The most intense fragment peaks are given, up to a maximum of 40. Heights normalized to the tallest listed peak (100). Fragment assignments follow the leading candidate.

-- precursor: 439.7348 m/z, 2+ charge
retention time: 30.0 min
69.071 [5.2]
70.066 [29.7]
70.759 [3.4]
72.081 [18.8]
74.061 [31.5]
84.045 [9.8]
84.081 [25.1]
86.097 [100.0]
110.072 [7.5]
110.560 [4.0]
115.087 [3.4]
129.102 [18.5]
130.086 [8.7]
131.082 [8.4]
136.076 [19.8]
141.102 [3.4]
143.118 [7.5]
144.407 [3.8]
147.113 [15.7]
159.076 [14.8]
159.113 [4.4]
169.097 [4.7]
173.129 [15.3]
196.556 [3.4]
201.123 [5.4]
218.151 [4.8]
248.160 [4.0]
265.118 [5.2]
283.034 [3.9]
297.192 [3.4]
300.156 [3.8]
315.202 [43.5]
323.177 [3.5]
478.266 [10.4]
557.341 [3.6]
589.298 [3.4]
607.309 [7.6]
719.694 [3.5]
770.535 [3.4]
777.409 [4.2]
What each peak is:
ion	m/z
immonium L/I	86.097
y3	315.202
a1	74.061
immonium P	70.066
immonium K-NH3	84.081
immonium Y	136.076
y1-H2O	129.102
y1	147.113
b2	159.076
y4	478.266
immonium E-H2O	84.045
y1-NH3	130.086
a2	131.082
y5	607.309
y2-NH3	201.123
y2	218.151
internal PA	169.097
y7	777.409
internal GIE	300.156
y3-H2O	297.192
internal PA-CO	141.102
y5-H2O	589.298
Ranked matches:
1) TGIEYPAK	99%
Mods: none; Molecular formula: C40H63N9O13; Backbone bonds with an ion: 7 of 7; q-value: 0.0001; From protein: US22 family protein (LOC115579149, A0A671UJX4); Residues: 110-117; Organism: Sparus aurata

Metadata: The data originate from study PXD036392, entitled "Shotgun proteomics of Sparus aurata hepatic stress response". Material from Sparus aurata was analysed. The sample: material: liver; trial: overcrowding; time: 54 days. The sample was digested using trypsin. Data were collected on Q Exactive.